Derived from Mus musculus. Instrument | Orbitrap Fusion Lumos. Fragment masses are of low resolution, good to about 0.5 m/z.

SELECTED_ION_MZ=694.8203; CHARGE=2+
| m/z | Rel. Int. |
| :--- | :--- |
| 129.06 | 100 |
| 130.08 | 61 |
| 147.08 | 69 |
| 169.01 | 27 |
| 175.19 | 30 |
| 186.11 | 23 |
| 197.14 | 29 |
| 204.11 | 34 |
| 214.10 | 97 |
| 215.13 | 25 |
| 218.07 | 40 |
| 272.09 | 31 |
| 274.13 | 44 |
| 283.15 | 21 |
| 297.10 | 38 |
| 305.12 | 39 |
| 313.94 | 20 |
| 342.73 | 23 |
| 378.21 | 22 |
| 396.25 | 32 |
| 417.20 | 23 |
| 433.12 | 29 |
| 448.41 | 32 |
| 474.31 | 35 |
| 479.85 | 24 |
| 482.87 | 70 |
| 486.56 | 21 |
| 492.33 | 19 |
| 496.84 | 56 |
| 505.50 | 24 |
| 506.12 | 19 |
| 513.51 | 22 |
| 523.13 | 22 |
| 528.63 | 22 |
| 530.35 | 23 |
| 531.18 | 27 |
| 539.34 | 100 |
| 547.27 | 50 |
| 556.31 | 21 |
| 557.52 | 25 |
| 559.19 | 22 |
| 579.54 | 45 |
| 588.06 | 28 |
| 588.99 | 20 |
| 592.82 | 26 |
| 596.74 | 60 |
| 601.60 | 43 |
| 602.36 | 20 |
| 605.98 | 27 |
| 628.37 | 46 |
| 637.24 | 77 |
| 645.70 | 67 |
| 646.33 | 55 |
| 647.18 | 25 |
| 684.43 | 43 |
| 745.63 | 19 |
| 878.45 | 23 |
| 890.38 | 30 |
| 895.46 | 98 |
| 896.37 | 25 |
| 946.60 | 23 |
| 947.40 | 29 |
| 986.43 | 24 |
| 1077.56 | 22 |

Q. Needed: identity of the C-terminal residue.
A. It is lysine (K).

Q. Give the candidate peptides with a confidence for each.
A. VNLS(+79.97)PNHNQSAK [very strong, 99%]

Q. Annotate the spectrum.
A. 129.06: y1-H2O, 147.08: y1, 186.11: a2, 197.14: b2-NH3, 214.10: b2, 218.07: y2, 305.12: y3, 342.73: y6(2+), 396.25: b4-H3PO4, 433.12: y4, 448.41: y8(2+), 482.87: y9-H3PO4(2+), 539.34: y10-H3PO4(2+), 547.27: y5, 645.70: precursor-H3PO4(2+), 684.43: y6, 895.46: y8, 896.37: y8 13C, 986.43: b9-H3PO4, 1077.56: y10-H3PO4